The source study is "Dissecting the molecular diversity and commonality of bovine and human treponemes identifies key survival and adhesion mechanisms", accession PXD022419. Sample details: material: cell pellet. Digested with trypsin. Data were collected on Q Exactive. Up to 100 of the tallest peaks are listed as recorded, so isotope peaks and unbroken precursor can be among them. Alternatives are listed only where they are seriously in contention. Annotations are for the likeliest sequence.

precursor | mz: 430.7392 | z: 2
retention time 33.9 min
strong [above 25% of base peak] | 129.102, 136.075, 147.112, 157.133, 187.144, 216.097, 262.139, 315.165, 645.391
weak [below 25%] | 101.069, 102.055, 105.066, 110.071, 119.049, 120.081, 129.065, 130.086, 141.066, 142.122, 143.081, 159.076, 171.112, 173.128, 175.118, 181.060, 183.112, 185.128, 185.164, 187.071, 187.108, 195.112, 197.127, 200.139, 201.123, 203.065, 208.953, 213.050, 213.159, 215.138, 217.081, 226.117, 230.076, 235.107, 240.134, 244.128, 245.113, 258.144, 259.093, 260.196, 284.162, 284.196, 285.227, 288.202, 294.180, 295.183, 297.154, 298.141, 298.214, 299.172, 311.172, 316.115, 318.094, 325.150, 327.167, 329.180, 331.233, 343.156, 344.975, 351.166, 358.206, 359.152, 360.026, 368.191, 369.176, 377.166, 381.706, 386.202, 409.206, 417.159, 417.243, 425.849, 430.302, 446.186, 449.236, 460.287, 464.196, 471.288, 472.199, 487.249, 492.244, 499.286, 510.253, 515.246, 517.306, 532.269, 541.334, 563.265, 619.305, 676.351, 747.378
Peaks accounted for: {"147.112": "y1", "262.139": "y2", "377.166": "y3", "464.196": "y4", "563.265": "y5", "676.351": "y6", "747.378": "y7", "185.128": "b2", "298.214": "b3", "129.102": "y1-18", "130.086": "y1-17", "244.128": "y2-18", "245.113": "y2-17", "359.152": "y3-18", "446.186": "y4-18", "157.133": "a2", "284.196": "AIV internal", "318.094": "SDD internal", "417.159": "VSDD internal"}
Likeliest peptide: LAIVSDDK (firm, 99%)
Modified residues: none; Molecular formula: C37H65N9O14; Precursor mass error: -1.5 ppm; Cleavages seen: 7 of 7; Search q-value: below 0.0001; Protein match: Protein translocase subunit SecD (secD, A0AA87NUB8); Neutral mass: 859.464 Da